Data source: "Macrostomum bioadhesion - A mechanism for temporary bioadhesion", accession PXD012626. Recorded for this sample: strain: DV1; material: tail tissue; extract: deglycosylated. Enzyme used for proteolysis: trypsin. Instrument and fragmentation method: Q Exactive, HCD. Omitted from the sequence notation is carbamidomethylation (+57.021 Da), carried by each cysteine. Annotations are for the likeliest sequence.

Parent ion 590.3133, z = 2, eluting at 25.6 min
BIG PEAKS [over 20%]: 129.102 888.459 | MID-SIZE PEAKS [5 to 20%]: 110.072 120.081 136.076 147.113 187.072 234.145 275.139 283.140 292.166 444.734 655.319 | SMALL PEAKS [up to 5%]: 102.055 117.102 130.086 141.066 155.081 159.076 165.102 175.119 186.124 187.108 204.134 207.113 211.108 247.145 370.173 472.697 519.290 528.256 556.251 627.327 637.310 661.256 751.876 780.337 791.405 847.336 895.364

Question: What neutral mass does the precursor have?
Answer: 1178.612 Da, where the mass equals 2 times (m/z − 1.00728).

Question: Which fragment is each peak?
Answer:
147.113 → y1
234.145 → y2
519.290 → y4
791.405 → y7
888.459 → y8
444.734 → y8 2+
292.166 → b2
129.102 → y1-H2O
130.086 → y1-NH3
275.139 → b2-NH3
283.140 → int PGQ
370.173 → int PGQS
556.251 → int PGQSW
655.319 → int PGQSWV
136.076 → imm(Y)

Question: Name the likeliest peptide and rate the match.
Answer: YKPGQSWVSK, probability 0.99

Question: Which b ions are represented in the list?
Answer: b2.

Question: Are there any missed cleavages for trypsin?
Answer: No site was missed.

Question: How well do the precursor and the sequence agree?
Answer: Error in ppm: +3.1 (calculated m/z 590.3115).